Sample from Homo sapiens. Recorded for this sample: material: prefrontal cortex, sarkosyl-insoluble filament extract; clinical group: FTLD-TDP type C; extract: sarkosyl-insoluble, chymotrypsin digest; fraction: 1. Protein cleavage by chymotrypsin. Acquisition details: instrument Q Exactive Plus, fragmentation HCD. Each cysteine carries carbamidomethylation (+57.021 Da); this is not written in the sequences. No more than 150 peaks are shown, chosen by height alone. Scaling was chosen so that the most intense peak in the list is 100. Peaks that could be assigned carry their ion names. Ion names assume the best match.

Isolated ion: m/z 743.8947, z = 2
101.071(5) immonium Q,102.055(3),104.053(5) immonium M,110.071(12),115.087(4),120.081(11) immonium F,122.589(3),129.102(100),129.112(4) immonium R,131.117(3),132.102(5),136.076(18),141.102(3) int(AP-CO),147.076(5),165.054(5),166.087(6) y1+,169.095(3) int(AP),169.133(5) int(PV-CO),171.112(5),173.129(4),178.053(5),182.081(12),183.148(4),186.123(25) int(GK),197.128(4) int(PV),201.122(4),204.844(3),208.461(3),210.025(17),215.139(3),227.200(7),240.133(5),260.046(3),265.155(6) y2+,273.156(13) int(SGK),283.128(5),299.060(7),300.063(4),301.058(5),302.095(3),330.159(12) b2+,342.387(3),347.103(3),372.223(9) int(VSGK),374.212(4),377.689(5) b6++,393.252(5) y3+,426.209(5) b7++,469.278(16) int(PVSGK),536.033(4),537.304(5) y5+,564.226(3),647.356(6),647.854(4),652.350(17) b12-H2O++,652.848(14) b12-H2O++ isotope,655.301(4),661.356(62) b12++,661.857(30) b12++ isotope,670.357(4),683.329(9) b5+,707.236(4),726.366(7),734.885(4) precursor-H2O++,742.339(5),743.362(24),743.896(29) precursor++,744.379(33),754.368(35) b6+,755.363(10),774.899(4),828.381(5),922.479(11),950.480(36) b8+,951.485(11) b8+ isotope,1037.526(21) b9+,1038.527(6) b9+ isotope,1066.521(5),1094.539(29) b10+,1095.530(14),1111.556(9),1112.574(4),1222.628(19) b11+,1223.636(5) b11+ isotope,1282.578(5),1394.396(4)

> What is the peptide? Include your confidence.
(ac)-MRPQQAPVSGKVF - 0.99

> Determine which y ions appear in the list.
y1, y2, y3 and y5.

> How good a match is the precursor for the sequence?
Expected m/z 743.8954; deviation -0.9 ppm.